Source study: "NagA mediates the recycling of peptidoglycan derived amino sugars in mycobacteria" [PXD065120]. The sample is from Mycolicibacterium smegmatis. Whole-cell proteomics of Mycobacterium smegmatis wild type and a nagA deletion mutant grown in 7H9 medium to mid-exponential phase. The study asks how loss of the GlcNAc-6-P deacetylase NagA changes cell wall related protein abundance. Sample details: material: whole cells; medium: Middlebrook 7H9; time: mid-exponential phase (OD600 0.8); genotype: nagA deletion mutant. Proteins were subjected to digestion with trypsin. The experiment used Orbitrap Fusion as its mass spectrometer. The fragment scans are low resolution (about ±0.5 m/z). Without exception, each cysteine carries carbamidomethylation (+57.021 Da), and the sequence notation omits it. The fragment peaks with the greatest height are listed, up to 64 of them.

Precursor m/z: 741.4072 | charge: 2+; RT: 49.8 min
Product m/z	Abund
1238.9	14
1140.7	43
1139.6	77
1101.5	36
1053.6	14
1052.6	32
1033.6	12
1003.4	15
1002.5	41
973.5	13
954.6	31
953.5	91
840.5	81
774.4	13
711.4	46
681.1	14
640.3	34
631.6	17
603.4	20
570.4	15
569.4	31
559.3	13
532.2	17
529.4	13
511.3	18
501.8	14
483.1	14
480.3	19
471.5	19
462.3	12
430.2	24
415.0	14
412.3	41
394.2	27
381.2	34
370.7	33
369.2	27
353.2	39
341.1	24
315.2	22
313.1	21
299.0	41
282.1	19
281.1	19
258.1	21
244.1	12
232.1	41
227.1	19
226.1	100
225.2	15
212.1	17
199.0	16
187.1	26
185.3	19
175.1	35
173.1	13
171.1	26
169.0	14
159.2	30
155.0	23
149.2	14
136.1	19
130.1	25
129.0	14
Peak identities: 175.1 [y1], 569.4 [y5], 640.3 [y6], 711.4 [y7], 840.5 [y8], 953.5 [y9], 1052.6 [y10], 1139.6 [y11], 173.1 [b2], 244.1 [b3], 430.2 [b5], 529.4 [b6], 155.0 [b2-H2O], 226.1 [b3-H2O], 412.3 [b5-H2O], 511.3 [b6-H2O], 315.2 [a4], 954.6 [y9 isotope], 1053.6 [y10 isotope], 1140.7 [y11 isotope]
Best hit: ATAVSVLEAAGHTVR
Est. probability: 99%
Error: +0.0 ppm; Backbone bonds with an ion: 10 of 14; Neutral mass: 1480.800 Da; Order taken from the database: A1-T2, G11-V14